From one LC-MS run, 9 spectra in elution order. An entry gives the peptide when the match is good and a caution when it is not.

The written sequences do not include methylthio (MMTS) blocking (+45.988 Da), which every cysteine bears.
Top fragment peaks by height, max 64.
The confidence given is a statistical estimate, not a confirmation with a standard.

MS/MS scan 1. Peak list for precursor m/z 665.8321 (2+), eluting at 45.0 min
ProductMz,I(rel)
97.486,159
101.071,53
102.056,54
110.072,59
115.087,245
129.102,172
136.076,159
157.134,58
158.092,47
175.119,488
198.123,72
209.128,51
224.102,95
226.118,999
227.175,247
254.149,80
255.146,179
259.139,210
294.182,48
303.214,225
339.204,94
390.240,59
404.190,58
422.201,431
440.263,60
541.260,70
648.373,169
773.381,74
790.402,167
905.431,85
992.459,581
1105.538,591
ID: PQISDQETEKR
How sure: 0.99
Precursor mass error: -2.1 ppm; Bonds covered: 6 of 10; Observed mass: 1329.650 Da; Cleavage: one end was not made by the enzyme; Residues the ladder does not order: P1-Q2, Q6-E9
Matched peaks: 175.12 = y1; 303.21 = y2; 790.40 = y6; 905.43 = y7; 992.46 = y8; 1105.54 = y9; 226.12 = b2; 339.20 = b3; 541.26 = b5; 158.09 = y1-NH3; 773.38 = y6-NH3; 198.12 = a2; 101.07 = imm. Q; 102.06 = imm. E

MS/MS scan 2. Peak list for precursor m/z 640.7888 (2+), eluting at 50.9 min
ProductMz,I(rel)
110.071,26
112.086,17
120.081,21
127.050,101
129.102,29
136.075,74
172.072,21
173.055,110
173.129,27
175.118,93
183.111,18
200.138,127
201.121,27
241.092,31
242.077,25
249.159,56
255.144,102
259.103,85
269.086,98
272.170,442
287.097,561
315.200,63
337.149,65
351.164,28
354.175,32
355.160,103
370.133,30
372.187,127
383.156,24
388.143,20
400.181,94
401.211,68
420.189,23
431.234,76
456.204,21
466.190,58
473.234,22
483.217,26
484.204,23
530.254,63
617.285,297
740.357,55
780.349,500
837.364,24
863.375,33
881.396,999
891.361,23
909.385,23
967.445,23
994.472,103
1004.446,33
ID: N(deam)GNITYSEEPR
How sure: 0.90
Not ruled out: NGN(deam)ITYSEEPR [0.05]
These differ only in where the modification sits.
Precursor mass error: -3.9 ppm; Bonds covered: 9 of 10; Observed mass: 1279.563 Da; Residues the ladder does not order: N1-G2
Matched peaks, taking the likeliest candidate: 175.12 = y1; 272.17 = y2; 401.21 = y3; 530.25 = y4; 617.29 = y5; 780.35 = y6; 881.40 = y7; 994.47 = y8; 173.06 = b2; 287.10 = b3; 400.18 = b4; 255.14 = y2-NH3; 269.09 = b3-H2O; 383.16 = b4-NH3; 483.22 = b5-H2O; 484.20 = b5-NH3; 259.10 = a3; 372.19 = a4; 172.07 = internal GN; 112.09 = imm. R-NH3; 136.08 = imm. Y

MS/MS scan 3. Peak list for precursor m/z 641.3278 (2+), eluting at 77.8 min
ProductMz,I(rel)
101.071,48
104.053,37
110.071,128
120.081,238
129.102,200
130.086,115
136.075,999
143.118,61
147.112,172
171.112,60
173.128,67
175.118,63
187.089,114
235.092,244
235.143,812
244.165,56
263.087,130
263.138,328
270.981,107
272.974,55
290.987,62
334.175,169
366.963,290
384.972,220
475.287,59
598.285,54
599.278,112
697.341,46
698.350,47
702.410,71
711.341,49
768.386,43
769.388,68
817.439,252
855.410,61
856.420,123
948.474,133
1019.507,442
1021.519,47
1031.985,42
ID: YVAMN(deam)NIQSIK
How sure: 0.95
Precursor mass error: -1.9 ppm; Bonds covered: 6 of 10; Observed mass: 1280.641 Da; Residues the ladder does not order: Y1-V2, N6-I7, Q8-I10
Matched peaks: 147.11 = y1; 475.29 = y4; 702.41 = y6; 817.44 = y7; 948.47 = y8; 1019.51 = y9; 263.14 = b2; 334.18 = b3; 129.10 = y1-H2O; 130.09 = y1-NH3; 235.14 = a2; 143.12 = internal VA-CO; 171.11 = internal VA; 101.07 = imm. Q; 104.05 = imm. M; 136.08 = imm. Y

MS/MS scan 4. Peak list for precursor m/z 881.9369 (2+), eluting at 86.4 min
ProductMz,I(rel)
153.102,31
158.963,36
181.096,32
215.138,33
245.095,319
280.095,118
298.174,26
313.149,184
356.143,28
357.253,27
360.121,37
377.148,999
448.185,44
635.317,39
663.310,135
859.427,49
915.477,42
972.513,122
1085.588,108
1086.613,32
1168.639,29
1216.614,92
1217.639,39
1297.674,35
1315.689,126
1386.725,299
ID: VAPEEHPVLLTEAPM(ox)N
How sure: 0.90
Precursor mass error: -0.8 ppm; Bonds covered: 7 of 15; Observed mass: 1761.859 Da; Cleavage: one end was not made by the enzyme; Residues the ladder does not order: V1-H6, P7-V8, T11-E12, M15-N16
Matched peaks: 280.10 = y2; 377.15 = y3; 448.19 = y4; 663.31 = b6; 859.43 = b8; 972.51 = b9; 1085.59 = b10; 1315.69 = b12; 1386.73 = b13; 313.15 = y3-CH4SO; 360.12 = y3-NH3; 153.10 = b2-H2O; 1168.64 = b11-H2O; 1297.67 = b12-H2O; 635.32 = a6; 215.14 = internal LT; 245.10 = internal PM(ox); 356.14 = internal PEE

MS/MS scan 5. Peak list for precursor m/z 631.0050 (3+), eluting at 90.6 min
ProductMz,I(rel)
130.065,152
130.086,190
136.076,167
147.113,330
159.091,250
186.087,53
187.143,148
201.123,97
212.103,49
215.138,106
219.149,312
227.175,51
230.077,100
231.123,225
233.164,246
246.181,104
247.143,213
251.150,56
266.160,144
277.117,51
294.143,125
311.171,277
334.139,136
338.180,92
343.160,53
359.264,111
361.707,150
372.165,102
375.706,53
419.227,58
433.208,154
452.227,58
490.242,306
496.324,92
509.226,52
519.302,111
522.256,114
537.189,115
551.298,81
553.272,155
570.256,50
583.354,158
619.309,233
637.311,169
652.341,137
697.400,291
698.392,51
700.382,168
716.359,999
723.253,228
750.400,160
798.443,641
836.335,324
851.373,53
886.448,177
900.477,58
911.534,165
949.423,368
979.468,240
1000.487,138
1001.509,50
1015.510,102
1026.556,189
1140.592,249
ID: KHGQWLNDLTNSHLVK as its M+1 isotope
How sure: 0.99
Bonds covered: 12 of 15; Observed mass: 1889.993 Da (M+1 peak); Residues the ladder does not order: K1-H2, G3-W5
Matched peaks: 147.11 = y1; 246.18 = y2; 359.26 = y3; 496.32 = y4; 583.35 = y5; 697.40 = y6; 798.44 = y7; 911.53 = y8; 1026.56 = y9; 1140.59 = y10; 266.16 = b2; 637.31 = b5; 750.40 = b6; 375.71 = b6++; 979.47 = b8; 490.24 = b8++; 130.09 = y1-NH3; 619.31 = b5-H2O; 338.18 = internal SHL; 343.16 = internal LND; 372.17 = internal GQW; 452.23 = internal NSHL; 509.23 = internal HGQW; 159.09 = imm. W

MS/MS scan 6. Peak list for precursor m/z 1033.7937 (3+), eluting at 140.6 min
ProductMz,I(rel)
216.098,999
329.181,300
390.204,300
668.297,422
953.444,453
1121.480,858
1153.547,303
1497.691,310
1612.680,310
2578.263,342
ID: SGALSENDNM(ox)VTLHDVMDAQWVYDNTR as its M+2 isotope
How sure: 0.80
Not ruled out: SGALSENDNMVTLHDVM(ox)DAQWVYDNTR as its M+2 isotope [0.05]
These differ only in where the modification sits.
Observed mass: 3098.359 Da (M+2 peak)
Matched peaks, taking the likeliest candidate: 390.20 = y3; 668.30 = y5; 953.44 = y7; 1497.69 = y12; 1612.68 = y13; 216.10 = b3; 329.18 = b4

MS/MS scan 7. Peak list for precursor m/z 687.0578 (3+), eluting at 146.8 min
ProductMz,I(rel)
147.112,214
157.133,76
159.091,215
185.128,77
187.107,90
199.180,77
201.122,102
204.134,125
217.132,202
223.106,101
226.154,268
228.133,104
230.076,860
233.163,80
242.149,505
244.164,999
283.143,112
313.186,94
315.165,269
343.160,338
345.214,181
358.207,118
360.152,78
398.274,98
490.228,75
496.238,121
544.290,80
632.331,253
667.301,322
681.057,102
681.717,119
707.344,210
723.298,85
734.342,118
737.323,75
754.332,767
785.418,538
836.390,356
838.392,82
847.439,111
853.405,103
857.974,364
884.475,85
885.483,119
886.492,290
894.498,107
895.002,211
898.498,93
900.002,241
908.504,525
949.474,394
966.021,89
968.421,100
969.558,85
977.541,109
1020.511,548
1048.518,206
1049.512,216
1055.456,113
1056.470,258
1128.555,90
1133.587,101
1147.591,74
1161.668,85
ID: ERGITIDIALWK(me3)FETPK
How sure: 0.35
Observed mass: 2058.152 Da
Matched peaks: 147.11 = y1; 244.16 = y2; 345.21 = y3; 977.54 = y7; 1161.67 = y9; 785.42 = b7; 898.50 = b8; 857.97 = b14++; 908.50 = b15++; 226.15 = y2-H2O; 900.00 = b15-NH3++; 681.06 = precursor-H2O+++; 159.09 = imm. W

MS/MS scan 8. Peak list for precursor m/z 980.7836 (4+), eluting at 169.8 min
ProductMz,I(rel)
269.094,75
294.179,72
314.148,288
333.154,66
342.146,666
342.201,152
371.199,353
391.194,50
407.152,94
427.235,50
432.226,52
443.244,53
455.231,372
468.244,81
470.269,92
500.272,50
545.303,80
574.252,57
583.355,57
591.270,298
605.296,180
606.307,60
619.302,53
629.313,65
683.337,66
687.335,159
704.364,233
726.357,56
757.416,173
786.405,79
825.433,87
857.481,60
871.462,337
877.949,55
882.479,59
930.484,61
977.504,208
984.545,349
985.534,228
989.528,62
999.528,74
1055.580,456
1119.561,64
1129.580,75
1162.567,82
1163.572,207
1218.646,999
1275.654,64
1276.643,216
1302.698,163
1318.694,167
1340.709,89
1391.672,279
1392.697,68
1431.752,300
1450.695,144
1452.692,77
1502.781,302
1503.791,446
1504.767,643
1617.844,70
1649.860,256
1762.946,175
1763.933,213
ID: AIENYLVELKEPLTTTDLILFANVYALNSSLVHSK as its M+1 isotope
How sure: 0.90
Bonds covered: 15 of 34; Observed mass: 3919.105 Da (M+1 peak); Residues the ladder does not order: A1-Y5, V7-E11, P12-I19, N23-V24, H33-K35
Matched peaks: 371.20 = y3; 470.27 = y4; 583.36 = y5; 757.42 = y7; 871.46 = y8; 984.55 = y9; 1055.58 = y10; 1218.65 = y11; 1431.75 = y13; 1502.78 = y14; 1649.86 = y15; 825.43 = y15++; 1762.95 = y16; 591.27 = b5; 704.36 = b6; 1302.70 = b11; 427.24 = y8-H2O++; 574.25 = b5-NH3; 687.34 = b6-NH3; 786.41 = b7-NH3; 333.15 = internal FAN; 342.20 = internal LVE; 391.19 = internal NYL; 407.15 = internal ENY; 432.23 = internal FANV; 500.27 = internal ELKE; 629.31 = internal PLTTTD; 1503.79 = y14 isotope

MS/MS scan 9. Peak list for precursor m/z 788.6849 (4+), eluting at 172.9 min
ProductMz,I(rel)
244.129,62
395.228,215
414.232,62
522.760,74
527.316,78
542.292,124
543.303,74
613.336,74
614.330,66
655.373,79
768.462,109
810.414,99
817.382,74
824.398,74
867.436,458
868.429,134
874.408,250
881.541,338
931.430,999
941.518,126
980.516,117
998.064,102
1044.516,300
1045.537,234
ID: VADKIQLIDNLLDKVDSIIIGGGM(ox)AFTFK as its M+1 isotope
How sure: 0.85
Bonds covered: 12 of 28; Observed mass: 3150.710 Da (M+1 peak); Residues the ladder does not order: V1-K4, D9-I19, G23-M24, T27-K29
Matched peaks: 395.23 = y3; 542.29 = y4; 613.34 = y5; 817.38 = y7; 874.41 = y8; 931.43 = y9; 1044.52 = y10; 522.76 = y10++; 414.23 = b4; 527.32 = b5; 655.37 = b6; 768.46 = b7; 881.54 = b8; 810.41 = y8-CH4SO; 867.44 = y9-CH4SO; 980.52 = y10-CH4SO; 244.13 = internal DK

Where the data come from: The specimen is from Saccharomyces cerevisiae. Conditions of this sample: material: whole cell lysate, affinity pulldown eluate; medium: YPD; time: mid-exponential phase. Proteins were subjected to digestion with trypsin. Run on Q Exactive.